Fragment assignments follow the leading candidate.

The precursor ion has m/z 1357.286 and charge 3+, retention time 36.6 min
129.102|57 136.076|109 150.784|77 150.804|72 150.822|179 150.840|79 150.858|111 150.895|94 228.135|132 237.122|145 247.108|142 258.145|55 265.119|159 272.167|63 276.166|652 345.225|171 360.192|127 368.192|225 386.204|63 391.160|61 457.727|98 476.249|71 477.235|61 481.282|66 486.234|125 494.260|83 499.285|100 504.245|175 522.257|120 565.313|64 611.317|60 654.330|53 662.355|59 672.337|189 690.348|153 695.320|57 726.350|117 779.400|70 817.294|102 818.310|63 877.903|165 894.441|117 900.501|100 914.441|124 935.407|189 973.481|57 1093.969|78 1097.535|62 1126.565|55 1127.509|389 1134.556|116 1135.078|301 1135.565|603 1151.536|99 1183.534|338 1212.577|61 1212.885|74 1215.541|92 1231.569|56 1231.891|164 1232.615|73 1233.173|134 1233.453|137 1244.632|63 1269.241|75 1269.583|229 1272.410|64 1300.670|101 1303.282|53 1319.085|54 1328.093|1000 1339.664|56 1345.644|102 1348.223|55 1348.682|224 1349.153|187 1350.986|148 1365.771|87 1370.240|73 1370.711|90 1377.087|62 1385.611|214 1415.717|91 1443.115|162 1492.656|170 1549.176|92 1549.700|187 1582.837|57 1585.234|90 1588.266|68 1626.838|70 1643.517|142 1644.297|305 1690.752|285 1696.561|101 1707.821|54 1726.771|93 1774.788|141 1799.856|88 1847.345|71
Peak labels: 276.166 y2 +TR, 914.441 y7, 457.727 y7++, 695.320 y11++, 877.903 y14++ +TTY, 935.407 y15++ +D, 1093.969 y18++ +TTD, 1328.093 y22++, 1385.611 y23++ +D, 1443.115 y24++ +D, 1492.656 y25++ +V, 1549.176 y26++ +L, 1690.752 y28++ +PW, 1774.788 y30++ +PA, 265.119 b2 +YT, 522.257 b5 +LGS, 690.348 b7 +PA, 973.481 b9 +PW, 1300.670 b12 +LVD, 1319.085 y22-H2O++, 1377.087 y23-NH3++, 247.108 b2-H2O, 360.192 b3-H2O, 504.245 b5-H2O, 672.337 b7-H2O, 237.122 a2, 494.260 a5, 662.355 a7, 258.145 internal-LGS, 565.313 internal-PAPWL, 611.317 internal-PWLVD, 726.350 internal-PWLVDD, 136.076 imm(Y)
Interpretation: YTLGSPAPWLVDDPENKTTDDTTYMQTDFYGRDTR
Estimated probability: 90%
Modified residues: none; Monoisotopic mass: 4068.8324 Da; Protein: DUF4340 domain-containing protein (Amuc_0006, B2UL64); Location: 148-182; Species: Akkermansia muciniphila; Observed mass: 4068.836 Da

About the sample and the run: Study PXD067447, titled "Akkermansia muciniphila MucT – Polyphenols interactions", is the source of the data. Sample organism: Akkermansia muciniphila ATCC BAA-835. The protease used was trypsin. Fragmentation by HCD; spectra measured on Orbitrap Exploris 480.